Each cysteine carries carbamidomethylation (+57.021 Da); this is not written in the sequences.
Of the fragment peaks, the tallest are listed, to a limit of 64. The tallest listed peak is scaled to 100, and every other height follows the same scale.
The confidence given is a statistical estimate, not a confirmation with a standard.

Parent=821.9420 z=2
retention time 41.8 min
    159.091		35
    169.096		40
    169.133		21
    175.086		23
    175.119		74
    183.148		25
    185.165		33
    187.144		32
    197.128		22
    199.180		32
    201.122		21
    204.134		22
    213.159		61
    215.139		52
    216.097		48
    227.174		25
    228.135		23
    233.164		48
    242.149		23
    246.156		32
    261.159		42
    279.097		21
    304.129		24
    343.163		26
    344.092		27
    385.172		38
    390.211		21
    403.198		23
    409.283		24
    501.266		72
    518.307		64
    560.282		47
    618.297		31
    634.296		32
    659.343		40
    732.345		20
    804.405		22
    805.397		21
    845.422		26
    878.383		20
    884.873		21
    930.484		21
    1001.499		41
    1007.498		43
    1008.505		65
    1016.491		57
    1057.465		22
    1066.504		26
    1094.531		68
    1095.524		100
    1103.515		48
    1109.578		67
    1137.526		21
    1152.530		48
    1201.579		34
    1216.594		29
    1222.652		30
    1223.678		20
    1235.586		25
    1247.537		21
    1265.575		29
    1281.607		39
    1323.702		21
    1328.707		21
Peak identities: 175.119 (y1), 185.165 (a2), 213.159 (b2), 409.283 (b4-H2O), 518.307 (y4), 845.422 (y7), 1016.491 (y9), 1103.515 (y10), 1216.594 (y11), 1222.652 (b12)
ID: VLLTLSNGPDDPFVR
Match confidence: 99%
Mods: none
Formula: C74H119N19O23
Cleavages seen: 8 of 14
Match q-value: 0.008
Residues the ladder does not order: V1-L2, L3-T4, N7-G8, P9-D11, F13-V14

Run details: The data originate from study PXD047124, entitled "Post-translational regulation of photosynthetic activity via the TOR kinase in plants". This one is from Nicotiana benthamiana. Recorded for this sample: material: leaf; treatment: biotin labelling; time: 2 h; extract: streptavidin enrichment of biotinylated proteins. The sample was digested using trypsin. Instrument and fragmentation method: Q Exactive, HCD.